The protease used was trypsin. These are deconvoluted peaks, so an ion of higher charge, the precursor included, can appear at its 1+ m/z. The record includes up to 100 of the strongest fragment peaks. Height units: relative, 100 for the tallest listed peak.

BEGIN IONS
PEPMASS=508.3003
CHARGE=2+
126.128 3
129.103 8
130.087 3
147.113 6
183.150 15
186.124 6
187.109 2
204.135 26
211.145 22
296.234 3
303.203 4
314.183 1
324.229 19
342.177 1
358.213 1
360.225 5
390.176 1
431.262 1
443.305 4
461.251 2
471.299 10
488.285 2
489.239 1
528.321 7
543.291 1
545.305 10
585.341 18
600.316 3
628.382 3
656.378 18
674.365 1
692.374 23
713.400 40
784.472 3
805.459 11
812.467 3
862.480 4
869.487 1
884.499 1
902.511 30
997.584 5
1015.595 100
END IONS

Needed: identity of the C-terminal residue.
K, lysine.

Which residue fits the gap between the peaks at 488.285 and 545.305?
Subtraction gives 57.020, which matches the residue mass of glycine (G) (57.021).

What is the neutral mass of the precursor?
The value is 1014.586 Da, the product of (m/z − 1.00728) and 2.

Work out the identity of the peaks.
147.113 y1+ +K, 488.285 y4+ +NNL, 545.305 y5+ +G, 692.374 y6+ +F, 805.459 y7+ +L, 902.511 y8+ +P, 211.145 b2+ +LP, 324.229 b3+ +L, 471.299 b4+ +F, 528.321 b5+ +G, 869.487 b8+ +NNL, 129.103 y1-H2O+, 130.087 y1-NH3+, 183.150 a2+, 296.234 a3+, 443.305 a4+, 1015.595 parent+, 342.177 int(NNL), 358.213 int(PLF)

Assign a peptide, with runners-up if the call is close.
1. LPLFGNNLK | 0.99

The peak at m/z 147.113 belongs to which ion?
m/z 147.113 is due to y1+, that is, the last residue (K), charge 1+.